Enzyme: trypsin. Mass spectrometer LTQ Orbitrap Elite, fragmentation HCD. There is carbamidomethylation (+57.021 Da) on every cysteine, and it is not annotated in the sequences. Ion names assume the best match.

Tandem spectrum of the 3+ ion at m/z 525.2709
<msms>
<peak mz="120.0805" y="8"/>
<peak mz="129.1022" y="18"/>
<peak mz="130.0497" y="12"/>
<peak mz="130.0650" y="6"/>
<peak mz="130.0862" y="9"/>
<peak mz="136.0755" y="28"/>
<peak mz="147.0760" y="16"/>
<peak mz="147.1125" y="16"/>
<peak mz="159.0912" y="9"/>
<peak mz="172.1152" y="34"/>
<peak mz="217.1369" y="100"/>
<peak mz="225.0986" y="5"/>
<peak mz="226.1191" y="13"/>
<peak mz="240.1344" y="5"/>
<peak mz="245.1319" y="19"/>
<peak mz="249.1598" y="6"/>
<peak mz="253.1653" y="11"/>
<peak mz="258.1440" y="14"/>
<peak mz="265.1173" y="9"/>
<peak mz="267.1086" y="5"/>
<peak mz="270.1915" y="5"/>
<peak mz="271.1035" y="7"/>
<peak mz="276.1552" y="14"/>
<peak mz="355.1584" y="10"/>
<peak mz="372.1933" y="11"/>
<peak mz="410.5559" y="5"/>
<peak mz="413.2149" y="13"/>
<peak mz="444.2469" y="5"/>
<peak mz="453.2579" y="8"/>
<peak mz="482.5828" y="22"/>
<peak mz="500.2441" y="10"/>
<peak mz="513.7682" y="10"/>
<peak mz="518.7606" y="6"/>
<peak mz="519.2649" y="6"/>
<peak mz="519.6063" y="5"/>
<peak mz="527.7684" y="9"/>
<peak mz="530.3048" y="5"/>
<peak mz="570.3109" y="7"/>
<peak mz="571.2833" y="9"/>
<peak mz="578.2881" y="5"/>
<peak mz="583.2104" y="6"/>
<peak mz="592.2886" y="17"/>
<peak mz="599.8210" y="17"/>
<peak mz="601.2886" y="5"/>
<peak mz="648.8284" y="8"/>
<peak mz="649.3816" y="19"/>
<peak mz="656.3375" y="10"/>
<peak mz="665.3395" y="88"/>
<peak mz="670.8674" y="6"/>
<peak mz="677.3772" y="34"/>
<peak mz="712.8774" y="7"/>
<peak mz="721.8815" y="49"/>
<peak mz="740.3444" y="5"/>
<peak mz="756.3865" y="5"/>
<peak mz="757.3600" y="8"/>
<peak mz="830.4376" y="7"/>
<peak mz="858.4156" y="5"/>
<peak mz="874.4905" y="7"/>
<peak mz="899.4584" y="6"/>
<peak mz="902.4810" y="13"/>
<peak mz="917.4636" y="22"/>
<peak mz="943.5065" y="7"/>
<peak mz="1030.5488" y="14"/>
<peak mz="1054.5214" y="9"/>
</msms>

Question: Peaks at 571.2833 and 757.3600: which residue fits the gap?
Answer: They sit 186.0767 apart, and that matches tryptophan (W) (residue mass 186.0793).

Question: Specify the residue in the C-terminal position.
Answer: Lysine [K].

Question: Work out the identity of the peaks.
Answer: 147.1125 -> y1 +K, 276.1552 -> y2 +E, 413.2149 -> y3 +H, 500.2441 -> y4 +S, 571.2833 -> y5 +A, 757.3600 -> y6 +W, 858.4156 -> y7 +T, 599.8210 -> y10(2+) +ARL, 665.3395 -> y11(2+) +M, 721.8815 -> y12(2+) +L, 245.1319 -> b2 +ML, 129.1022 -> y1-H2O, 130.0862 -> y1-NH3, 258.1440 -> y2-H2O, 656.3375 -> y11-H2O(2+), 712.8774 -> y12-H2O(2+), 217.1369 -> a2, 519.2649 -> precursor-H2O(3+), 225.0986 -> int. SH, 267.1086 -> int. HE, 270.1915 -> int. RL, 159.0912 -> Imm-W

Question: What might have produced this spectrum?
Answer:
* MLMARLTWASHEK	0.99

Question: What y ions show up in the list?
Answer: y1, y2, y3, y4, y5, y6, y7, y10, y11 and y12.

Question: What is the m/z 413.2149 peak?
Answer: The peak at m/z 413.2149 comes from y3, that is, the last 3 residues (HEK), charge 1+.

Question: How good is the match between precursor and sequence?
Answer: Calc. m/z 525.2708, error +0.2 ppm.